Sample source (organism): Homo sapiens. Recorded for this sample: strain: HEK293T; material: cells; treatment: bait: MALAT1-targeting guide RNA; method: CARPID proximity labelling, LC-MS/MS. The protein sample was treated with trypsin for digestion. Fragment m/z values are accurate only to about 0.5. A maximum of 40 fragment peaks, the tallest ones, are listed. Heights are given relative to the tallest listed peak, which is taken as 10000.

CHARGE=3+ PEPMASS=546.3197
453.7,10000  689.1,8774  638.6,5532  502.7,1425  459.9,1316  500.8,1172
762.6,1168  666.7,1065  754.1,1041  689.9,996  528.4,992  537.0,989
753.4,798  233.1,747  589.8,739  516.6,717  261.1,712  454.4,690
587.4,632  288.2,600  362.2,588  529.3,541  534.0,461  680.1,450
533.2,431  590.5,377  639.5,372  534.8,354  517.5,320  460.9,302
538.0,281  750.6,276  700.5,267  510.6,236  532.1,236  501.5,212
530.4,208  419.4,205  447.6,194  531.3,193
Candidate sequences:
1. IFTPIVEHLGLQ(deam)IR [very likely, 95%]
PTMs: deamidation on Q12
Molecular formula: C77H125N19O20
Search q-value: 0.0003
Protein: RNA-binding protein PNO1 (PNO1, Q9NRX1)
Species: Homo sapiens
What each peak is:
453.7,10000[y12-H2O+++]  689.1,8774[y12++]  638.6,5532[y11++]  502.7,1425[?]  459.9,1316[y12+++]  500.8,1172[?]
762.6,1168[y13++]  666.7,1065[?]  754.1,1041[?]  689.9,996[?]  528.4,992[?]  537.0,989[?]
753.4,798[?]  233.1,747[a2]  589.8,739[?]  516.6,717[?]  261.1,712[b2]  454.4,690[?]
587.4,632[y5]  288.2,600[y2]  362.2,588[b3]  529.3,541[?]  534.0,461[?]  680.1,450[?]
533.2,431[?]  590.5,377[?]  639.5,372[?]  534.8,354[?]  517.5,320[?]  460.9,302[?]
538.0,281[?]  750.6,276[?]  700.5,267[y6]  510.6,236[?]  532.1,236[?]  501.5,212[?]
530.4,208[?]  419.4,205[y7++]  447.6,194[?]  531.3,193[?]